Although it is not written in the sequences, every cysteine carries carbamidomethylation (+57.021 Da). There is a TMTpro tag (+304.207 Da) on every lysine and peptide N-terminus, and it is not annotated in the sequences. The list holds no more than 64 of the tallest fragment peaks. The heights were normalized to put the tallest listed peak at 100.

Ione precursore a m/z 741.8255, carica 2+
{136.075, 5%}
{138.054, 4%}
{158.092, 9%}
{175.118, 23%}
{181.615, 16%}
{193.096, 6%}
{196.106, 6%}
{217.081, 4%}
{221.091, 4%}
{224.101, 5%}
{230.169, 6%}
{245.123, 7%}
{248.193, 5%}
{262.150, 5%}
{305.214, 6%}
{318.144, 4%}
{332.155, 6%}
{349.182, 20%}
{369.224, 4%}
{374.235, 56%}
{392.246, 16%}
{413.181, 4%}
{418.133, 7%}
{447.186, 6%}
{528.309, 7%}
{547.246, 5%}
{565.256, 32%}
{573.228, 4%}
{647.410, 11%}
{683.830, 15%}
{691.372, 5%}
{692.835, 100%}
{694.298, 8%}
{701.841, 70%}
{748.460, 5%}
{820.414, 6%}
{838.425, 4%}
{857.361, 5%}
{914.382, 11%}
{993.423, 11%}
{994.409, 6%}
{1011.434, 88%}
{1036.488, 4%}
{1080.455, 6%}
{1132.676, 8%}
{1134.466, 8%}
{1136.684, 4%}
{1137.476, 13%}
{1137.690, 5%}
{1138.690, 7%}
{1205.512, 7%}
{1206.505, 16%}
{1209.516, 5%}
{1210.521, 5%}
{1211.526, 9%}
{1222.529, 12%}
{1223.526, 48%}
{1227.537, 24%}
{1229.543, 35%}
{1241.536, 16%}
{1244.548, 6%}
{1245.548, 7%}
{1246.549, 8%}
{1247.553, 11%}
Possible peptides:
* S(+79.97)PGYESESSR | 99%
Mods: phosphorylation on S1 | Elemental formula: C52[13C]7H93N14[15N]2O26P | Mass error: +0.3 ppm | Matched intensity: 45% | Backbone bonds with an ion: 8 of 9 | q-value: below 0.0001 | Protein: Zinc finger protein 768 (ZNF768, Q9H5H4) | Organism: Homo sapiens | Neutral mass: 1481.636 Da | Stretches of unproven order: S6-E7
Labelled peaks: {"imm. Y": 136.075, "y1-NH3+": 158.092, "y1+": 175.118, "int. GY-CO": 193.096, "int. ES": 217.081, "int. GY": 221.091, "y2-NH3+": 245.123, "y2+": 262.150, "cleaved tag": 305.214, "int. PGY": 318.144, "y3-NH3+": 332.155, "y3+": 349.182, "int. PGYE": 447.186, "b3-H3PO4+": 528.309, "y5-H2O+": 547.246, "y5+": 565.256, "b4-H3PO4+": 691.372, "p-H3PO4++": 692.835, "y6+": 694.298, "b5-H3PO4+": 820.414, "y7+": 857.361, "y8+": 914.382, "y9-H2O+": 993.423, "y9-NH3+": 994.409, "y9+": 1011.434, "b7-H3PO4+": 1036.488, "b7+": 1134.466}

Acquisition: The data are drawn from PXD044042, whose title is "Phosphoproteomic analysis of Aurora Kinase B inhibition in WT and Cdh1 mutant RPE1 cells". Material from Homo sapiens was analysed. The sample: strain: RPE1; material: cells; tmt mix: wild type and Cdh1 mutant, barasertib and untreated. Digested with trypsin. Spectra were acquired by HCD fragmentation; the instrument was Orbitrap Eclipse.